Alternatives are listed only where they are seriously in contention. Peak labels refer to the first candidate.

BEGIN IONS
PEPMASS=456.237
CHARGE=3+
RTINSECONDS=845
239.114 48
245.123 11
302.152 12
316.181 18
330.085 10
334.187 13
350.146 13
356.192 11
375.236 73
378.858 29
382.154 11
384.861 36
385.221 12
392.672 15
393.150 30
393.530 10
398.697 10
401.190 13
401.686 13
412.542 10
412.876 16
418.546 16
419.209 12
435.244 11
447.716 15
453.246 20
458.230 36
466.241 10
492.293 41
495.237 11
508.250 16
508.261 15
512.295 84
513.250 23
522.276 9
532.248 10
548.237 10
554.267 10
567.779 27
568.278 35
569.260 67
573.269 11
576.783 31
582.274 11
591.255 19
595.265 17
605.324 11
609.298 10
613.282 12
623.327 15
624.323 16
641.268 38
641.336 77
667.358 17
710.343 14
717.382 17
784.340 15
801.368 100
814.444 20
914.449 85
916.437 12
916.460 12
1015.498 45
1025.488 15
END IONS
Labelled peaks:
801.37,y6+
914.45,y7+
512.30,y4+
641.34,y5+
375.24,y3+
239.11,internal TH
1015.50,y8+
384.86,y9+++
568.28,y9-H2O++ 13C
576.78,y9++
567.78,y9-H2O++
453.25,b4+
508.25,y8++
623.33,y5-H2O+
784.34,y6-NH3+
392.67,y6-NH3++
401.19,y6++
334.19,b3-H2O+
245.12,y2-NH3+
Sequence: LTHTLC[+57.0215]EHLSR - 99%
PTMs: carbamidomethylation on C6; Monoisotopic mass: 1365.6823 Da; Intensity explained: 50%; Backbone bonds with an ion: 7 of 10; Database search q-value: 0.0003; Order not shown by the fragments: L1-T2, L9-R11

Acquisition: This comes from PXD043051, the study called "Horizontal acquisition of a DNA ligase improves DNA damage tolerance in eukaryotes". Sample species: Adineta vaga. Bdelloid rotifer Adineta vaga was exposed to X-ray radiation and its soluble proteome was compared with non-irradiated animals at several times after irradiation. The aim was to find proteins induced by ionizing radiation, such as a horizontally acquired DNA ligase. Conditions of this sample: material: whole animal soluble protein extract. Proteolysis: trypsin. Data were collected on timsTOF Pro.